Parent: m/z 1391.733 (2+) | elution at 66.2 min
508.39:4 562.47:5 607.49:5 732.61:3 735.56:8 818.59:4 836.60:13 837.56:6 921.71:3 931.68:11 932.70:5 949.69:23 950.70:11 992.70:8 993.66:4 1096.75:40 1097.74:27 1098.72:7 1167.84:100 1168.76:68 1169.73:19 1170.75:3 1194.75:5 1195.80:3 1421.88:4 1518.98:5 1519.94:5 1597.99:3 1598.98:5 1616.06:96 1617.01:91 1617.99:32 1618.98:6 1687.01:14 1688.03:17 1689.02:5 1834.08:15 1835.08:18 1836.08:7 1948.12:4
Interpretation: [TMT6plex]-FMVQTIFAPPNISDMEAVWK[TMT6plex]
Match probability: 99%
Chemical formula: C124[13C]8H202N26[15N]2O33S2; Monoisotopic mass: 2781.4640 Da; Share of listed intensity explained: 88%; Bonds covered: 13 of 19; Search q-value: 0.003; Protein match: Vesicle-associated membrane protein-associated protein A (Vapa, Q9WV55); Residues: 95-114; Species: Mus musculus; Measured neutral mass: 2781.451 Da; Residues whose order the peaks leave open: F1-M2, N11-I12, S13-D14, M15-E16, A17-V18, W19-K20
Identified fragments: y2 at 562.47, y4 at 732.61, y6 at 992.70, y8 at 1194.75, y10 at 1421.88, y11 at 1518.98, y12 at 1616.06, y13 at 1687.01, y14 at 1834.08, b2 at 508.39, b3 at 607.49, b4 at 735.56, b5 at 836.60, b6 at 949.69, b7 at 1096.75, b8 at 1167.84, y12-H2O at 1597.99, y12-NH3 at 1598.98, b5-H2O at 818.59, b6-H2O at 931.68, a6 at 921.71, b5 iso1 at 837.56, b6 iso1 at 950.70, y6 iso1 at 993.66, b7 iso1 at 1097.74, b8 iso1 at 1168.76, y8 iso1 at 1195.80, y11 iso1 at 1519.94, y12 iso1 at 1617.01, y13 iso1 at 1688.03, y14 iso1 at 1835.08

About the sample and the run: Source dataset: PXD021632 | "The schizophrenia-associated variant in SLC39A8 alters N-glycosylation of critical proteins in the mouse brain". The sample derives from Mus musculus. Recorded for this sample: material: cerebral cortex; time: adult; extract: N-glycopeptides (HILIC and multi-lectin enrichment, PNGase F deglycosylated); fraction: 15. Enzyme used for proteolysis: trypsin. Mass spectrometer: Orbitrap Fusion Lumos. Fragmentation method: CID. Fragment masses are of low resolution, good to about 0.5 m/z.